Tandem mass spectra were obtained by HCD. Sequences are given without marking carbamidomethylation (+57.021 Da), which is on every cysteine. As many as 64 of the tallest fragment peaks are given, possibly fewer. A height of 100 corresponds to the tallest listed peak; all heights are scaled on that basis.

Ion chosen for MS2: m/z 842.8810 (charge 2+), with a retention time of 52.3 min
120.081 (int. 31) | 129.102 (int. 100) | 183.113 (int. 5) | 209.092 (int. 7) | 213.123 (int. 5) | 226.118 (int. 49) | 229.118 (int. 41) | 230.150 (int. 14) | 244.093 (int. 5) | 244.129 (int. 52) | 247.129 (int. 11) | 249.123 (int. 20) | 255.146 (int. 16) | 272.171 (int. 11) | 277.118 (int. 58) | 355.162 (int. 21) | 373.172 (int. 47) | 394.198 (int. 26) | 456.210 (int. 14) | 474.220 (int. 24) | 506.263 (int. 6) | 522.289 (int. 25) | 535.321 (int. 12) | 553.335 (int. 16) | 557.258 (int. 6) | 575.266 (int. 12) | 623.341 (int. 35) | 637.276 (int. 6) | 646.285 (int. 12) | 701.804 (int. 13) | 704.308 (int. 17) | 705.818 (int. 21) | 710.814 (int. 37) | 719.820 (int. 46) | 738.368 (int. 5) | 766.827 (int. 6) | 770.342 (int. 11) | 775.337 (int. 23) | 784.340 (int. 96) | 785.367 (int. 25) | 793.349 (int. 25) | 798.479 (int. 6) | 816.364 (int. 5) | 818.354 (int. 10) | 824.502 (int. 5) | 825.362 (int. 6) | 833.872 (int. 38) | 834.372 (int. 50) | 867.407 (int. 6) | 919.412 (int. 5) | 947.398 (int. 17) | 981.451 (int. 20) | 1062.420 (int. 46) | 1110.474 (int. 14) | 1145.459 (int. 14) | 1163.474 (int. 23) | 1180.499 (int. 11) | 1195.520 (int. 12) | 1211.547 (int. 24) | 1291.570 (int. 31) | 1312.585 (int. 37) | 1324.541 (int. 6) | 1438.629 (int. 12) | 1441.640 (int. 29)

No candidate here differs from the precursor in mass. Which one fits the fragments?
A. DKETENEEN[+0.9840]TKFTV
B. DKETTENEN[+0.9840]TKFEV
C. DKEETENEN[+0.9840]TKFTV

Answer B: DKETTENEN[+0.9840]TKFEV. Count of matched b and y ions: 8 for A, 25 for B and 6 for C.

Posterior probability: 99%
Matched peaks: 247.129 y2, 394.198 y3, 522.289 y4, 623.341 y5, 738.368 y6, 867.407 y7, 981.451 y8, 1211.547 y10, 1312.585 y11, 1441.640 y12, 785.367 y13++, 244.129 b2, 373.172 b3, 474.220 b4, 575.266 b5, 704.308 b6, 818.354 b7, 947.398 b8, 1062.420 b9, 1163.474 b10, 1291.570 b11, 646.285 b11++, 1438.629 b12, 719.820 b12++, 784.340 b13++, 229.118 y2-H2O, 226.118 b2-H2O, 355.162 b3-H2O, 456.210 b4-H2O, 557.258 b5-H2O, 1145.459 b10-H2O, 637.276 b11-H2O++, 710.814 b12-H2O++, 775.337 b13-H2O++, 833.872 precursor-H2O++, 834.372 precursor-NH3++, 230.150 int(TK), 244.093 int(EN), 249.123 int(FE-CO), 277.118 int(FE), 506.263 int(TKFE), 120.081 F immonium